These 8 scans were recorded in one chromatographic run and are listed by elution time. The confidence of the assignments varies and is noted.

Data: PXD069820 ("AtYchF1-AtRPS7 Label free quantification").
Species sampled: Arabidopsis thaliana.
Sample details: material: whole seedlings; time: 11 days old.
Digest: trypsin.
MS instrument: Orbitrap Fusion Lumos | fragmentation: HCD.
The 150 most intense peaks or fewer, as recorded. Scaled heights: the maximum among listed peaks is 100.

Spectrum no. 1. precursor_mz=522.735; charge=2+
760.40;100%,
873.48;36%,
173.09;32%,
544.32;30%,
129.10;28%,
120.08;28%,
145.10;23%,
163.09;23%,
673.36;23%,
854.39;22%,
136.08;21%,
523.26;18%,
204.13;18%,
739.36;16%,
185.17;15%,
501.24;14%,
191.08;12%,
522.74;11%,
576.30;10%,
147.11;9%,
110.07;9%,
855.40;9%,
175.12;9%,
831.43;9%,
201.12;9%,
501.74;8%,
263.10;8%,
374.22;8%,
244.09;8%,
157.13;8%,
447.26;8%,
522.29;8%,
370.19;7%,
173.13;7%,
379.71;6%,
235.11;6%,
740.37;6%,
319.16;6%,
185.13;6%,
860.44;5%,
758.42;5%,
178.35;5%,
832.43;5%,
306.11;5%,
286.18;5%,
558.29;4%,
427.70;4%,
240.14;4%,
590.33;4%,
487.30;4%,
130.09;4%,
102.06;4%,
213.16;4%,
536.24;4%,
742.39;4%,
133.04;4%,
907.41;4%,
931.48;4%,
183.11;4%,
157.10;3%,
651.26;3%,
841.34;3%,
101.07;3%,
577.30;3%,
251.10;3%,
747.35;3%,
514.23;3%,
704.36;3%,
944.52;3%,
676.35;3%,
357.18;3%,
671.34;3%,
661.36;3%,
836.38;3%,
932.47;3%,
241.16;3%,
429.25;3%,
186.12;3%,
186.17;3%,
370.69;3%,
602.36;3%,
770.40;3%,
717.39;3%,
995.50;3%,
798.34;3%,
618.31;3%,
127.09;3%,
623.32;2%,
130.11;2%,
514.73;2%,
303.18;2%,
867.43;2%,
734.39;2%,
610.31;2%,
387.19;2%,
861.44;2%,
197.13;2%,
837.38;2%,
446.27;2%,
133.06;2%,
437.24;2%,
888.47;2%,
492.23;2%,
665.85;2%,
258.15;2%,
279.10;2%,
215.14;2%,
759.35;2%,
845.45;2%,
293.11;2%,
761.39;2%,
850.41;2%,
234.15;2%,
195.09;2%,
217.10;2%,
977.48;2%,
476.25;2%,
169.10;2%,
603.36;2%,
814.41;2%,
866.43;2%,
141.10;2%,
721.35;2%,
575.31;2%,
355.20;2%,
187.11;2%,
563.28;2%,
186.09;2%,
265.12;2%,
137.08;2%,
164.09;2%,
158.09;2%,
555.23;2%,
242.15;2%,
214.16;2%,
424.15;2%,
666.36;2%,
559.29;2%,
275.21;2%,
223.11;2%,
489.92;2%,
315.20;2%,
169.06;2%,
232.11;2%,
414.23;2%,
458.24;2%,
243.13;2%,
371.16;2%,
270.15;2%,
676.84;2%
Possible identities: {"[Carbamyl]-FDYEKDGK": 0.85}
Assigned peaks:
immonium E 102.06
immonium F 120.08
y1-H2O 129.10
y1-NH3 130.09
y1-H2O iso1 130.11
immonium Y 136.08
immonium Y iso1 137.08
y1 147.11
a1 163.09
a1 iso1 164.09
y2-H2O 186.12
y2-NH3 187.11
b1 191.08
y2 204.13
b2 306.11
y3 319.16
y6++ 370.19
y7++ 427.70
y4-H2O 429.25
y4 447.26
parent-NH3++ 514.23
parent-NH3++ iso1 514.73
parent++ 522.74
internal DYEK 536.24
y5-H2O 558.29
y5 576.30
y5 iso1 577.30
y6-H2O 721.35
y6 739.36
y6 iso1 740.37
y7-H2O 836.38
b6 841.34
y7 854.39
y7 iso1 855.40

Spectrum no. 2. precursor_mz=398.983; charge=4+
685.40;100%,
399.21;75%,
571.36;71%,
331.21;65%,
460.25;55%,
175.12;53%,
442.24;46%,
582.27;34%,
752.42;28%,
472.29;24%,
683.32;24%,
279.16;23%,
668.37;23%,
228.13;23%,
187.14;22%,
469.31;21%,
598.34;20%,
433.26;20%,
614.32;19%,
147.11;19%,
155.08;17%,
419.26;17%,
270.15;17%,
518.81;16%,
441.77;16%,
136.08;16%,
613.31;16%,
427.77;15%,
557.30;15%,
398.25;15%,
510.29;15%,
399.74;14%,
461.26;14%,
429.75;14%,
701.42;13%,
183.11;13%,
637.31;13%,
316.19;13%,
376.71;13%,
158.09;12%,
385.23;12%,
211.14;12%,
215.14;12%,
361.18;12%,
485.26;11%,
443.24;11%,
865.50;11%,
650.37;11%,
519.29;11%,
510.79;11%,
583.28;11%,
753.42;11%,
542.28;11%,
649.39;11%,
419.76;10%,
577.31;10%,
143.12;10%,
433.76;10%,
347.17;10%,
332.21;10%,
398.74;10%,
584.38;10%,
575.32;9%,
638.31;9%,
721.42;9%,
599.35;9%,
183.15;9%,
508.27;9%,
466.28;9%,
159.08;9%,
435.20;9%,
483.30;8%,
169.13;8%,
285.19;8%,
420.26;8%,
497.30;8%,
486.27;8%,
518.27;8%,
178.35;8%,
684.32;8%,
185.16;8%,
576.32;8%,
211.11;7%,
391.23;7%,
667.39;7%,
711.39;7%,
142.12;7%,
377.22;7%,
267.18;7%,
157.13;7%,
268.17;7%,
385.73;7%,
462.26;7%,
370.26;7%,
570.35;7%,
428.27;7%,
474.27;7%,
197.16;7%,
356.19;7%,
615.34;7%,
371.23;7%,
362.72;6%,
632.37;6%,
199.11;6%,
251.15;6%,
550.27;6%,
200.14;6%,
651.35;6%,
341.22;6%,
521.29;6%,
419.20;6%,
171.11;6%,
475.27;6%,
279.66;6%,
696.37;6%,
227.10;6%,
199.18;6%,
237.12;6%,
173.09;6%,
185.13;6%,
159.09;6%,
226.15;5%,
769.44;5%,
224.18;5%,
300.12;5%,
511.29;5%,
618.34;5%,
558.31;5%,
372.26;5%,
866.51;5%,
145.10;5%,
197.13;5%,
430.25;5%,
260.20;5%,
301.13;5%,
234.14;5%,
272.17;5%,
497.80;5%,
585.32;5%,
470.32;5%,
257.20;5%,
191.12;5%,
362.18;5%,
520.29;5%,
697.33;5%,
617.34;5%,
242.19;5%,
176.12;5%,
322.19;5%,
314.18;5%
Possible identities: {"[Carbamyl]-KLPIHHIPGPEGVR": 0.80, "K[Carbamyl]LPIHHIPGPEGVR": 0.10}
Assigned peaks (top candidate):
y1-NH3 158.09
y1 175.12
y1 iso1 176.12
b3-NH3++ 183.11
a2 257.20
b2-H2O 267.18
b2-NH3 268.17
y5-H2O++ 270.15
y5++ 279.16
y5++ iso1 279.66
b2 285.19
y3-NH3 314.18
y3 331.21
y3 iso1 332.21
y7++ 356.19
b6-NH3++ 376.71
b6-NH3++ iso1 377.22
b6++ 385.23
b6++ iso1 385.73
b7-NH3++ 433.26
b7-NH3++ iso1 433.76
b7++ 441.77
y4-H2O 442.24
y4-H2O iso1 443.24
y4 460.25
y4 iso1 461.26
y4 iso2 462.26
internal PIHH 485.26
b9-NH3++ 510.29
b9-NH3++ iso1 510.79
b9-NH3++ iso2 511.29
b9++ 518.81
y5 557.30
y5 iso1 558.31
internal PIHHI 598.34
internal PIHHI iso1 599.35
y6 614.32
b6-NH3 752.42
b6-NH3 iso1 753.42
b6 769.44
b7-NH3 865.50
b7-NH3 iso1 866.51

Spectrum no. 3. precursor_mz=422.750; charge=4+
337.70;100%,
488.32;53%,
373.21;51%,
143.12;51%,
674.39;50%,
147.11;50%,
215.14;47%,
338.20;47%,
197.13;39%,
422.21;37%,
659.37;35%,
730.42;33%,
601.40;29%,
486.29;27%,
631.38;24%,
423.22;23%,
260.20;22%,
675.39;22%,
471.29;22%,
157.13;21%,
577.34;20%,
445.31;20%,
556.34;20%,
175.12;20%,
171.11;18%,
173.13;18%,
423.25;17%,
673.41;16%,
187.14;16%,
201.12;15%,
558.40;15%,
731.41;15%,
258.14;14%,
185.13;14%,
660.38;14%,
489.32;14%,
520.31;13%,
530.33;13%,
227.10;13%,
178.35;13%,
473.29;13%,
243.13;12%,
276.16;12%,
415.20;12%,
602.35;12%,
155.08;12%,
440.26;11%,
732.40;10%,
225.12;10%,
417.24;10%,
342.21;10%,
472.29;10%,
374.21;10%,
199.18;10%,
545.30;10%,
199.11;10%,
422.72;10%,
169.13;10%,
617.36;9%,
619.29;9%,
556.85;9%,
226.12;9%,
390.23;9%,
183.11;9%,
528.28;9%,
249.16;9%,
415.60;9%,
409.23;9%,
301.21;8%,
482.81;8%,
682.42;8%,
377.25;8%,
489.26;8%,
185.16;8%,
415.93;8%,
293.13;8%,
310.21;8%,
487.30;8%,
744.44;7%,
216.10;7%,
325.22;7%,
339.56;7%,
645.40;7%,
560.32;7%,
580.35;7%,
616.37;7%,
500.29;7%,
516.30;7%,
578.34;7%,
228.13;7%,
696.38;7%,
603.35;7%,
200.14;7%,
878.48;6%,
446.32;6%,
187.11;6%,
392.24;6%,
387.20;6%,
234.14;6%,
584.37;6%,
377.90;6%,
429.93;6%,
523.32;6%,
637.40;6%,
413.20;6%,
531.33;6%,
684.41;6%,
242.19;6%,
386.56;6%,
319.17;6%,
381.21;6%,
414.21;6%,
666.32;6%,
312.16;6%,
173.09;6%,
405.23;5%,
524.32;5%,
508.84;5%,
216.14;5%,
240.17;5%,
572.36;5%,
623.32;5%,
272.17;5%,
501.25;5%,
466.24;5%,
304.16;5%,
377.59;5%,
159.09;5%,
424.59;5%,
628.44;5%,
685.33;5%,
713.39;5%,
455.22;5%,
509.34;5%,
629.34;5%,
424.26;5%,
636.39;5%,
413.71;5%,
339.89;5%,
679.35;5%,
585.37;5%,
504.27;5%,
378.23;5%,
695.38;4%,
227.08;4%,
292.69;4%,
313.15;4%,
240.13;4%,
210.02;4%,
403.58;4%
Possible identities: {"DLK[Carbamyl]EHVIKPVIPEK": 0.20, "[Carbamyl]-DLKEHVIKPVIPEK": 0.15}
Assigned peaks (top candidate):
y1 147.11
y3++ 187.11
a2 201.12
y2-H2O 258.14
y2 276.16
y3 373.21
y3 iso1 374.21
y4 486.29
y4 iso1 487.30
y5 585.37
b5 666.32
y6 682.42
b7 878.48

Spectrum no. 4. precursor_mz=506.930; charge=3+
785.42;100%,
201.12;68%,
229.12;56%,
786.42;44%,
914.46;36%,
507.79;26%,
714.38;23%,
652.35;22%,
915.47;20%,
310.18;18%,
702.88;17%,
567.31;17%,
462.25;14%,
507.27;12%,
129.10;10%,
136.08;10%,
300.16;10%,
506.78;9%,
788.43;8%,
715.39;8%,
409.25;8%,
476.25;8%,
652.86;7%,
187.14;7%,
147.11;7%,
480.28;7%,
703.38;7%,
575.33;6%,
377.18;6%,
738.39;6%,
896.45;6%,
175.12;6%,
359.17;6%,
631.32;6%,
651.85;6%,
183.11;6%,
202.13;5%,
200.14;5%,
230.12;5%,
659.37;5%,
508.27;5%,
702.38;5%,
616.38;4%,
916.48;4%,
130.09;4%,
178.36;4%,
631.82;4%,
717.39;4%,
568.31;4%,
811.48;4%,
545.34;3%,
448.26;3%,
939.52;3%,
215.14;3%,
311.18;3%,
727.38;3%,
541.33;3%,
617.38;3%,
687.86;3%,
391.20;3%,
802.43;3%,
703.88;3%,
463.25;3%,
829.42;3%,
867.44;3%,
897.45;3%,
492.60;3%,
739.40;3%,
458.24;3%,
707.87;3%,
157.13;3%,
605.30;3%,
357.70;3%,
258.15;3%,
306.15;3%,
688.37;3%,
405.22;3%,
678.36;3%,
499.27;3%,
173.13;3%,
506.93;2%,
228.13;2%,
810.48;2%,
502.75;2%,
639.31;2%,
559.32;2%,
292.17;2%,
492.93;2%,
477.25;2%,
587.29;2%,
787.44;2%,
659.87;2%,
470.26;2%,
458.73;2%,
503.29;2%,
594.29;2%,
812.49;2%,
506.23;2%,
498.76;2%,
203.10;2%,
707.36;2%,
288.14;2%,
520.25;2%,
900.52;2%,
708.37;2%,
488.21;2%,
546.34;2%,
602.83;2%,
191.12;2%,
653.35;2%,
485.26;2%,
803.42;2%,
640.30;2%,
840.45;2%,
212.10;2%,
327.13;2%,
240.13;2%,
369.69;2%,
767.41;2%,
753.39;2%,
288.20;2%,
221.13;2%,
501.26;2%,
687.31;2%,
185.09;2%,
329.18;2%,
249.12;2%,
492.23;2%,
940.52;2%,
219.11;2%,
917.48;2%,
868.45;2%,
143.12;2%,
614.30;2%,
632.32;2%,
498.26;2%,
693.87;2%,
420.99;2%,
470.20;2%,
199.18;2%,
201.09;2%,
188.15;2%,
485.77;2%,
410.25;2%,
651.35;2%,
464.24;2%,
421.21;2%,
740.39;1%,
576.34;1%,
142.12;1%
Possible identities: {"[Carbamyl]-TLKEHEYIGMVR": 0.35}
Assigned peaks:
immonium Y 136.08
y1 175.12
b2-H2O 240.13
b2 258.15
b6++ 391.20
y4 462.25
y4 iso1 463.25
b4-NH3 498.26
parent-NH3+++ 501.26
y8++ 502.75
parent+++ 506.93
y5 575.33
y5 iso1 576.34
b10-H2O++ 614.30
y10++ 631.32
y10++ iso1 631.82
y10++ iso2 632.32
y11++ 687.86
y6 738.39
y6 iso1 739.40
y7 867.44
y7 iso1 868.45

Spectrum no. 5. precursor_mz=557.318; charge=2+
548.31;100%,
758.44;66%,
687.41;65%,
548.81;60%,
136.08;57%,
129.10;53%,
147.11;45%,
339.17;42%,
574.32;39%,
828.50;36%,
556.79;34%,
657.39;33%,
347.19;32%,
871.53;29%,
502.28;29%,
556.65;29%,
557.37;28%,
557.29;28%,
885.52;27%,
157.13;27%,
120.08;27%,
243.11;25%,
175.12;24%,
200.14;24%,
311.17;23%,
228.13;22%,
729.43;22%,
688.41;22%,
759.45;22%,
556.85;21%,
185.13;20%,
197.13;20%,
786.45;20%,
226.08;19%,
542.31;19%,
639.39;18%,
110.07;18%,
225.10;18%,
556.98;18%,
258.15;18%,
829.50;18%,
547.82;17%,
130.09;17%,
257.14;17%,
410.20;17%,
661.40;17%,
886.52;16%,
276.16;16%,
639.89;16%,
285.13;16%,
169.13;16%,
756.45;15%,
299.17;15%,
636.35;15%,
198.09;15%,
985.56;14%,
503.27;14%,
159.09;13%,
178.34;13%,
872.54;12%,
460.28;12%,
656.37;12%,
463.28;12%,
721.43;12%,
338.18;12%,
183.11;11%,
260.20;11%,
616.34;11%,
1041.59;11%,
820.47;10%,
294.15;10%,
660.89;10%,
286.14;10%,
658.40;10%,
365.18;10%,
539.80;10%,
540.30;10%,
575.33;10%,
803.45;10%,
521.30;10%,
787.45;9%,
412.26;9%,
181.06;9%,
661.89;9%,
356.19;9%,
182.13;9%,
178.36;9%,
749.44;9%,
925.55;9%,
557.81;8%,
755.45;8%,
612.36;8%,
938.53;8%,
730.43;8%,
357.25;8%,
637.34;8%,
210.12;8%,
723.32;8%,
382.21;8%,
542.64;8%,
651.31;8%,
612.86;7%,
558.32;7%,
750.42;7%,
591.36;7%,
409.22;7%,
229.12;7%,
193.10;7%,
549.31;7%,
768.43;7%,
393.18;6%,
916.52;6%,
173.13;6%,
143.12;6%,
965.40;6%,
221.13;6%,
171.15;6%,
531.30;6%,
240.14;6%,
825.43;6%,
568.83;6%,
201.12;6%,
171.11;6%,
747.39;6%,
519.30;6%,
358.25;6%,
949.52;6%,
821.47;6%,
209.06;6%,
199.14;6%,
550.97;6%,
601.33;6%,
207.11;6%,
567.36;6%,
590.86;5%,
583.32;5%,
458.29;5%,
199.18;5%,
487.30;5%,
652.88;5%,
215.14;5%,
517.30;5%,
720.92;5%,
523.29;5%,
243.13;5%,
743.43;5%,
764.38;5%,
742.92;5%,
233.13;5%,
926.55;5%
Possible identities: {"QNLALNIAEK": 0.99}
Assigned peaks:
y1-H2O 129.10
y1-NH3 130.09
y1 147.11
b2-H2O 225.10
b2-NH3 226.08
b2 243.11
y2-H2O 258.15
y2 276.16
internal NLA 299.17
b3-H2O 338.18
b3-NH3 339.17
y3 347.19
b3 356.19
b4-H2O 409.22
b4-NH3 410.20
internal NLAL 412.26
y4 460.28
b5-NH3 523.29
parent-H2O++ 548.31
parent-H2O++ iso1 548.81
y5 574.32
y5 iso1 575.33
b6-H2O 636.35
y6 687.41
y6 iso1 688.41
b7-H2O 749.44
b7-NH3 750.42
y7 758.44
y7 iso1 759.45
b8-H2O 820.47
b8-H2O iso1 821.47
y8 871.53
y8 iso1 872.54
b9-H2O 949.52
y9 985.56

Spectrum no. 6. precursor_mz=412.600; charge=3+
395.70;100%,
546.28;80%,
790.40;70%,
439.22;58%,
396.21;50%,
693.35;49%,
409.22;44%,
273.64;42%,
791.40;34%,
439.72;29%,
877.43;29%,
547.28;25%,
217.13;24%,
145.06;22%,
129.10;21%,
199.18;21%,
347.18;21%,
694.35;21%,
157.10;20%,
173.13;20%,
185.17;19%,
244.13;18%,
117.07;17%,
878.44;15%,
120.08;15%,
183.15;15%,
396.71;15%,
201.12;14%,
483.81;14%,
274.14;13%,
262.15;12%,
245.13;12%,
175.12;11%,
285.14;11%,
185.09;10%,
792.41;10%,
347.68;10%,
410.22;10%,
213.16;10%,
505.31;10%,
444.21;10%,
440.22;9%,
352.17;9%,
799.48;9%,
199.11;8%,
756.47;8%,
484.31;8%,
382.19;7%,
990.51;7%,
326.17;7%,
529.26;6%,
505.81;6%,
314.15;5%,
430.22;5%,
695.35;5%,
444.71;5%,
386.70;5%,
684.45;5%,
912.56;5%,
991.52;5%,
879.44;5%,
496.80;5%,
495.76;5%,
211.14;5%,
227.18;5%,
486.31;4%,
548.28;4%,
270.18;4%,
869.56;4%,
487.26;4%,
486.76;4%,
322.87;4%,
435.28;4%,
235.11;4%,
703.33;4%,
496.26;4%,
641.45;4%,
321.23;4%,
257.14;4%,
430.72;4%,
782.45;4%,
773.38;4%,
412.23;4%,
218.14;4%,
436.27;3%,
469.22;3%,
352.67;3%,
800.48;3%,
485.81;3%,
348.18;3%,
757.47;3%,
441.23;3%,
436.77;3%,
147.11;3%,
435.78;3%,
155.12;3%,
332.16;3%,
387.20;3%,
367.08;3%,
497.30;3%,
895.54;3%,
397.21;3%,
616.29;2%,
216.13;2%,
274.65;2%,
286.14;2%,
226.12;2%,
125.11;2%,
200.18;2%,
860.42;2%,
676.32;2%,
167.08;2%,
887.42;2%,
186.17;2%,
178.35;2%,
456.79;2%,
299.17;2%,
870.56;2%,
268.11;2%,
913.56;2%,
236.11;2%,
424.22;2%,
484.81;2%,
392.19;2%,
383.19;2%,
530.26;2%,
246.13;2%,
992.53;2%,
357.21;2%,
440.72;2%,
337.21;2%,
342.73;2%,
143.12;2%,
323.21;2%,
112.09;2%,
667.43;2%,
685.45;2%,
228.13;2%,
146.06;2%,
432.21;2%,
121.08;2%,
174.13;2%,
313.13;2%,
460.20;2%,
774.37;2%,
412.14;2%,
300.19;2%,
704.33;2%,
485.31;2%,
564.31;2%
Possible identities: {"LLPLDLRPK[Carbamyl]K": 0.35}
Assigned peaks:
immonium R-NH3 112.09
y1-H2O 129.10
y1 147.11
a2 199.18
a2 iso1 200.18
b2 227.18
y8+++ 337.21
y5++ 342.73
y7++ 456.79
y8-NH3++ 496.80
y8-NH3++ iso1 497.30
y8++ 505.31
y8++ iso1 505.81
y5-NH3 667.43
y5 684.45
y5 iso1 685.45
y6-NH3 782.45
y6 799.48
y6 iso1 800.48
y7-NH3 895.54
y7 912.56
y7 iso1 913.56

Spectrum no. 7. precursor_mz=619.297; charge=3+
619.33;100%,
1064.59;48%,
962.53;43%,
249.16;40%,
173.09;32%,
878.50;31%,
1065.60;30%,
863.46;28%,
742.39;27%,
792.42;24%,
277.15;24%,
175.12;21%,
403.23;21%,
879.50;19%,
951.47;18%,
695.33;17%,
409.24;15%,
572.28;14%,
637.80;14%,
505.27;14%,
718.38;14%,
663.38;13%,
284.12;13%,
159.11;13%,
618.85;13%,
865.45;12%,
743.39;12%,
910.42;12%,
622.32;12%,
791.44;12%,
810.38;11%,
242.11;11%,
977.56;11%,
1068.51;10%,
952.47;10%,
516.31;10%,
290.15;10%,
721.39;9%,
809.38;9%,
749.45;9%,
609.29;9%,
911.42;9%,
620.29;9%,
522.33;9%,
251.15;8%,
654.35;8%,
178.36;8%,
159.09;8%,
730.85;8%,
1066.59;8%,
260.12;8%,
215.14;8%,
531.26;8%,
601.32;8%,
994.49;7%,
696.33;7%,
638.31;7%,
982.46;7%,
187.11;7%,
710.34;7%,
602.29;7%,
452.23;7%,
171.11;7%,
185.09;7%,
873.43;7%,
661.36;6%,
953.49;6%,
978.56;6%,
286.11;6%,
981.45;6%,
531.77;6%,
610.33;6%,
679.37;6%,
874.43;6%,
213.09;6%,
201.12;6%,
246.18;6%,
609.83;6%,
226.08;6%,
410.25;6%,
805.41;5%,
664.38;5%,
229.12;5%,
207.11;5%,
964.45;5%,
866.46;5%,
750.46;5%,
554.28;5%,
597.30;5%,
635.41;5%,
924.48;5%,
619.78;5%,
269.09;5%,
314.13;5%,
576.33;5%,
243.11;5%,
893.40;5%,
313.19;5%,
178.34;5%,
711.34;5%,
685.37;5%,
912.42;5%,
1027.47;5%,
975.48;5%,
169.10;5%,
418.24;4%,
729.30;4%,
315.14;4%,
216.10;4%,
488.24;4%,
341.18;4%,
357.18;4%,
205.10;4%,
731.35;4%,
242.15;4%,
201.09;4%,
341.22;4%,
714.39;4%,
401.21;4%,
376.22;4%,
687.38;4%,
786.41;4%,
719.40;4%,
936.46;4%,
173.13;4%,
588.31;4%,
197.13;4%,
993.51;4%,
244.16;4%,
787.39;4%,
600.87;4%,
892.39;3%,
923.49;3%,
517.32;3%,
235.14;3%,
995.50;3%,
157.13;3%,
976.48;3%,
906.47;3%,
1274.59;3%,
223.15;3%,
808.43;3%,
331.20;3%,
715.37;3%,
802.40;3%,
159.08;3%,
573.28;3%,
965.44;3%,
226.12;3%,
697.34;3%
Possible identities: {"HLYSAIGMATNGWYNR at M+2": 0.99}
Assigned peaks:
immonium W 159.09
y1 175.12
a2 223.15
b2 251.15
y3 452.23
b5-H2O 554.28
b5 572.28
b5 iso1 573.28
y4-H2O 620.29
b6 685.37
y5 695.33
y5 iso1 696.33
y5 iso2 697.34
a7 714.39
b7 742.39
b7 iso1 743.39
y6 809.38
b8 873.43
b8 iso1 874.43
y7-NH3 893.40
y7 910.42
y7 iso1 911.42
y7 iso2 912.42
y8 981.45
y8 iso1 982.46

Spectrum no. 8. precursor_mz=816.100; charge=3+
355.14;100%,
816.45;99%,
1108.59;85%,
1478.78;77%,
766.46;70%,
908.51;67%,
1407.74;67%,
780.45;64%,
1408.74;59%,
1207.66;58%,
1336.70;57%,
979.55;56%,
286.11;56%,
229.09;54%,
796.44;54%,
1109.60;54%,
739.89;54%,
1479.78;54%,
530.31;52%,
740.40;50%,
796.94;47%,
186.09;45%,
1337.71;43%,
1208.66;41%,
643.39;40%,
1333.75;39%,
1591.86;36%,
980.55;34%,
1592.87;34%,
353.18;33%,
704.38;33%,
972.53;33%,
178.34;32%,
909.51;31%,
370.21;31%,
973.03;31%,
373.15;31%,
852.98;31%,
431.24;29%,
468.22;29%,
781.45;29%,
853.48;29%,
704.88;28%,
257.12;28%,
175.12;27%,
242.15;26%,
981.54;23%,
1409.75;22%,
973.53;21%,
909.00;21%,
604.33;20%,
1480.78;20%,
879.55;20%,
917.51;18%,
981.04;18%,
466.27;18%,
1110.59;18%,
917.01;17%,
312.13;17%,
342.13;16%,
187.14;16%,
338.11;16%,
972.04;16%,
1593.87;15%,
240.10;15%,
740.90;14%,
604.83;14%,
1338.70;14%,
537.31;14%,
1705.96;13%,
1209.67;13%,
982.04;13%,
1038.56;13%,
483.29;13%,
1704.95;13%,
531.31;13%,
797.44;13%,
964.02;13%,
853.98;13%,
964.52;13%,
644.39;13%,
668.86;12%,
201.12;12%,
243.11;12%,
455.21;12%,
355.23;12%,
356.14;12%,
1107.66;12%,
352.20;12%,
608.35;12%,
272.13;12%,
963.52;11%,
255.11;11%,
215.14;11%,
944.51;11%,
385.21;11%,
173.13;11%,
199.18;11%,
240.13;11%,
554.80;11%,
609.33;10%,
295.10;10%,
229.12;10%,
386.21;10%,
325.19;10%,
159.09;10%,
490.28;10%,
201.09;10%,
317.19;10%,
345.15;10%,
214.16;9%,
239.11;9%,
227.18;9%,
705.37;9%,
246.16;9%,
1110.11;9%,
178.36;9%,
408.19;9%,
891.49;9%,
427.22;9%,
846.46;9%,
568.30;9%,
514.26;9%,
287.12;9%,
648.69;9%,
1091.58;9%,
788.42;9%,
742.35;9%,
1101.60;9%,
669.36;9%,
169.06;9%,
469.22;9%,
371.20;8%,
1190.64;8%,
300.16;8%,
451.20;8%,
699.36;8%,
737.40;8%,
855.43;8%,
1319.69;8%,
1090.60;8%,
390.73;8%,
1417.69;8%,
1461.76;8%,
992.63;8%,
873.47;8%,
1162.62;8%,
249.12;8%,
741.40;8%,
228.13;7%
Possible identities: {"[Carbamyl]-GQGSIQQLLAAEVEAQHIVNAAR": 0.55}
Assigned peaks:
internal SI-CO 173.13
y1 175.12
internal QG 186.09
internal LL-CO 199.18
internal AE 201.09
internal SI 201.12
internal IQ-CO 214.16
internal LL 227.18
b2 229.09
internal EV 229.12
internal IQ 242.15
y2 246.16
internal QQ 257.12
internal AAE 272.13
b3 286.11
b3 iso1 287.12
y3 317.19
a4 345.15
b4-H2O 355.14
internal QLL 355.23
b4-H2O iso1 356.14
internal IQQ 370.21
internal AAEV 371.20
b4 373.15
internal LAAE 385.21
internal QGSI 386.21
y7++ 390.73
y4 431.24
b5-H2O 468.22
internal IQQL 483.29
y9++ 490.28
y5 530.31
y5 iso1 531.31
y10++ 554.80
y11++ 604.33
y11++ iso1 604.83
y6 643.39
y6 iso1 644.39
y12++ 668.86
y12++ iso1 669.36
y13++ 704.38
y13++ iso1 704.88
y13++ iso2 705.37
y14++ 739.89
y14++ iso1 740.40
y14++ iso2 740.90
y14++ iso3 741.40
b7 742.35
y7 780.45
y7 iso1 781.45
y15++ 796.44
y15++ iso1 796.94
y15++ iso2 797.44
y16++ 852.98
y16++ iso1 853.48
y16++ iso2 853.98
b8 855.43
y8-NH3 891.49
y8 908.51
y8 iso1 909.51
y17++ 917.01
y17++ iso1 917.51
y18-H2O++ 972.04
y18-NH3++ 972.53
y18-NH3++ iso1 973.03
y18-NH3++ iso2 973.53
y9 979.55
y9 iso1 980.55
y18++ 981.04
y18++ iso1 981.54
y18++ iso2 982.04
y10-NH3 1091.58
y10 1108.59
y10 iso1 1109.60
y10 iso2 1110.59
y11-NH3 1190.64
y11 1207.66
y11 iso1 1208.66
y11 iso2 1209.67
y12-NH3 1319.69
y12 1336.70
y12 iso1 1337.71
y12 iso2 1338.70
y13 1407.74
y13 iso1 1408.74
y13 iso2 1409.75
y14-NH3 1461.76
y14 1478.78
y14 iso1 1479.78
y14 iso2 1480.78
y15 1591.86
y15 iso1 1592.87
y15 iso2 1593.87
y16 1704.95
y16 iso1 1705.96